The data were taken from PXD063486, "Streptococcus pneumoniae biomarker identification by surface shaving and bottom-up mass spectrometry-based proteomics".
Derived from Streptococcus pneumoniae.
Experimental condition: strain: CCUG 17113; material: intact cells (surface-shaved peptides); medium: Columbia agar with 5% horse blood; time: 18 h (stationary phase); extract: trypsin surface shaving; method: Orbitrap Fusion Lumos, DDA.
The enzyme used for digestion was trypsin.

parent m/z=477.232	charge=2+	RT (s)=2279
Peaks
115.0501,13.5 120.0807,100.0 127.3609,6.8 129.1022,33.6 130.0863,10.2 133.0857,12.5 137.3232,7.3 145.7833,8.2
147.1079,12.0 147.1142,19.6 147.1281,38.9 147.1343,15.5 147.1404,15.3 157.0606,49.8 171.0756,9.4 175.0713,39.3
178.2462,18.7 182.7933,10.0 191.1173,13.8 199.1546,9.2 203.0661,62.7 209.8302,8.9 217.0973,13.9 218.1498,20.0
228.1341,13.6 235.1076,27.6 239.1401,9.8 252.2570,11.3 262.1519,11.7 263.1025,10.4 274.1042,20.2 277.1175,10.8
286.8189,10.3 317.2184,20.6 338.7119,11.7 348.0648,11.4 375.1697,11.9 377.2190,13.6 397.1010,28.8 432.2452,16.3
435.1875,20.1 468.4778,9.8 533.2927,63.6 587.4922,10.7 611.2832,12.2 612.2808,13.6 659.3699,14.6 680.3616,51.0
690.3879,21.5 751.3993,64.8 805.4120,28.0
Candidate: SDAFTDVAK [99%]
Monoisotopic mass: 952.4502 Da
Share of listed intensity explained: 49%
Precursor neutral mass: 952.449 Da
Order not shown by the fragments: S1-D2
What each peak is: 147.1142 y1 | 218.1498 y2 | 317.2184 y3 | 432.2452 y4 | 533.2927 y5 | 680.3616 y6 | 751.3993 y7 | 203.0661 b2 | 274.1042 b3 | 129.1022 y1-H2O | 130.0863 y1-NH3 | 175.0713 a2 | 435.1875 int(DAFT) | 120.0807 imm(F)